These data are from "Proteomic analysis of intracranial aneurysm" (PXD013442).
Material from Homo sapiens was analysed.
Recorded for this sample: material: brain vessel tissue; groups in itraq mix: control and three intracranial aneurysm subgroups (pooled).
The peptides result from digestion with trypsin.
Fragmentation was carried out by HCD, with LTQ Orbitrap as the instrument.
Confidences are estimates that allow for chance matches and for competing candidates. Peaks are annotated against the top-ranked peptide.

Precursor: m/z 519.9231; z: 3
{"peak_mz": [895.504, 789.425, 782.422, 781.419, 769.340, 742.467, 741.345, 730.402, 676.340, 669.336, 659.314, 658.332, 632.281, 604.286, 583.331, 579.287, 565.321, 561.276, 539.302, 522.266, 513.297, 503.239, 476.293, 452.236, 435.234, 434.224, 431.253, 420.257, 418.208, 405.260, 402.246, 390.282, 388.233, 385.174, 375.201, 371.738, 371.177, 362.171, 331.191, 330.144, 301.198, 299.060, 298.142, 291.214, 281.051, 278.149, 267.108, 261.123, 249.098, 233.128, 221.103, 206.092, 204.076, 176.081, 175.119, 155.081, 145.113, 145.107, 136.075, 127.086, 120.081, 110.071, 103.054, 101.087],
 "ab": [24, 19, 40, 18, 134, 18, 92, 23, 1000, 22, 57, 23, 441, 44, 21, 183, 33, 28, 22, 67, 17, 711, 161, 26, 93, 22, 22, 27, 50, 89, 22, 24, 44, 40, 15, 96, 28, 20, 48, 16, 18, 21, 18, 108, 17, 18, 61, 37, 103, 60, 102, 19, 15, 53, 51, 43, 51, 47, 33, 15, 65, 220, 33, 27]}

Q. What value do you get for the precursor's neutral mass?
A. The expression (m/z − 1.00728) × 3 evaluates to 1556.747 Da.

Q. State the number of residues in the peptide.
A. Peptide length = 12 residues.

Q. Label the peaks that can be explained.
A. 175.119: y1, 435.234: y3, 522.266: y4, 579.287: y5, 676.340: y6, 789.425: y7, 331.191: b1, 503.239: b3, 632.281: b4, 769.340: b5, 385.174: b5++, 418.208: y3-NH3, 561.276: y5-H2O, 658.332: y6-H2O, 659.314: y6-NH3, 604.286: a4, 741.345: a5, 127.086: PG-CO internal, 155.081: PG internal, 233.128: PY-CO internal, 249.098: EH-H2O internal, 261.123: PY internal, 267.108: EH internal, 110.071: immonium H, 136.075: immonium Y

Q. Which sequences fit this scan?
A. [iTRAQ4plex]-WGDEHIPGSPYR - 99%